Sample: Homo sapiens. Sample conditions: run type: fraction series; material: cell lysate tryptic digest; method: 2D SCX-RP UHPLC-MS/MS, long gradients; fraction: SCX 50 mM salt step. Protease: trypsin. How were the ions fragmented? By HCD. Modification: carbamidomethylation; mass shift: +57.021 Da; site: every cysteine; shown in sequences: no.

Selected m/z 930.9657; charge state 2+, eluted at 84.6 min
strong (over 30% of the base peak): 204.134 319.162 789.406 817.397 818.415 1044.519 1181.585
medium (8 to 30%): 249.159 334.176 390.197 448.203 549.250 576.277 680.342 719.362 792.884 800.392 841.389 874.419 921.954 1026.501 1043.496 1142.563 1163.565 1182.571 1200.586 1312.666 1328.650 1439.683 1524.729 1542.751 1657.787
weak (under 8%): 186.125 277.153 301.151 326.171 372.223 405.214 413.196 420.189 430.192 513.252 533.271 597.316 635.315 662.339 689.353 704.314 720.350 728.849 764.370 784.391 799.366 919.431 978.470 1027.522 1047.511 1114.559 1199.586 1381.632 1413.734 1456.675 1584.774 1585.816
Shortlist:
#1 LYGAQFHPEVGLTEN[Deamidated]GK | 99%
Mods: deamidation on N15
Formula: C84H125N21O27
Calculated monoisotopic mass: 1859.9054 Da
Error: +6.2 ppm
Share of listed intensity explained: 86%
Protein: GMP synthase [glutamine-hydrolyzing] (GMPS, P49915)
Position in protein: 184-200
Protein's organism: Homo sapiens
Order not fixed by the main ion series: P8-E9, G16-K17
Interpreted peaks:
| m/z | ion |
|---|---|
| 186.13 | y2-H2O+ |
| 204.13 | y2+ |
| 249.16 | a2+ |
| 277.15 | b2+ |
| 301.15 | y3-H2O+ |
| 319.16 | y3+ |
| 326.17 | internal PEV |
| 334.18 | b3+ |
| 405.21 | b4+ |
| 413.20 | internal QFH |
| 420.19 | internal YGAQ |
| 430.19 | y4-H2O+ |
| 448.20 | y4+ |
| 513.25 | b9-H2O++ |
| 533.27 | b5+ |
| 549.25 | y5+ |
| 662.34 | y6+ |
| 680.34 | b6+ |
| 719.36 | y7+ |
| 720.35 | y13-NH3++ |
| 728.85 | y13++ |
| 764.37 | y14++ |
| 789.41 | a7+ |
| 792.88 | y15++ |
| 817.40 | b7+ |
| 818.42 | y8+ |
| 874.42 | y16++ |
| 921.95 | prec-H2O++ |
| 1026.50 | y10-H2O+ |
| 1043.50 | b9+ |
| 1044.52 | y10+ |
| 1142.56 | b10+ |
| 1163.57 | y11-H2O+ |
| 1181.59 | y11+ |
| 1182.57 | b11-NH3+ |
| 1199.59 | b11+ |
| 1312.67 | b12+ |
| 1328.65 | y12+ |
| 1413.73 | b13+ |
| 1439.68 | y13-NH3+ |
| 1524.73 | b14-H2O+ |
| 1542.75 | b14+ |
| 1584.77 | y15+ |
| 1657.79 | b15+ |